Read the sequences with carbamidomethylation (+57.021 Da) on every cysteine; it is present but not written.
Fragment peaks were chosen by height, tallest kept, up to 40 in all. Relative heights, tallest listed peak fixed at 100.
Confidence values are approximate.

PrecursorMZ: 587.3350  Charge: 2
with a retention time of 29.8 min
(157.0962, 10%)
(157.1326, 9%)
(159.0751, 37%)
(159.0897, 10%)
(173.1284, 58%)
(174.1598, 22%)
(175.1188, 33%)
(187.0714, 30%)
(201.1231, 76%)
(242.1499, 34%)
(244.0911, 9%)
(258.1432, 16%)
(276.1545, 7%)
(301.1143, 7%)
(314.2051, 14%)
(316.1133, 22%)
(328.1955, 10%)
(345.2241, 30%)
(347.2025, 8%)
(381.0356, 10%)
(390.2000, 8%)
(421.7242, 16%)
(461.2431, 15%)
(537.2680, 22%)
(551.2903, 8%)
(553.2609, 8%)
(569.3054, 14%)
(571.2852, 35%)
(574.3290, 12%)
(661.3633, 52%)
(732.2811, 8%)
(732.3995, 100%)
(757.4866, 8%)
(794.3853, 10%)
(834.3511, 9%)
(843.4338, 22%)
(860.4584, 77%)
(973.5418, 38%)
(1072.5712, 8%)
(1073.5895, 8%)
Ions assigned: 175.12 y1 +R, 347.20 y3 +AT, 461.24 y4 +N, 574.33 y5 +L, 661.36 y6 +S, 732.40 y7 +A, 860.46 y8 +Q, 973.54 y9 +L, 201.12 b2 +SL, 314.21 b3 +L, 843.43 y8-NH3, 421.72 y8-H2O^2, 173.13 a2, 159.08 internal AS, 242.15 internal LQ
Best match: SLLQASLNATR
P(correct): 99%
PTMs: none; Calculated monoisotopic mass: 1172.6513 Da; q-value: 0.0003; Precursor neutral mass: 1172.655 Da; Order taken from the database: S1-L2, A9-T10

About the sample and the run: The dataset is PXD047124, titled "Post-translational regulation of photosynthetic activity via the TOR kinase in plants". Source species: Nicotiana benthamiana. Conditions of this sample: material: leaf; treatment: biotin labelling; time: 30 min; extract: streptavidin enrichment of biotinylated proteins. The proteins had been digested by trypsin. Acquisition details: instrument Q Exactive, fragmentation HCD.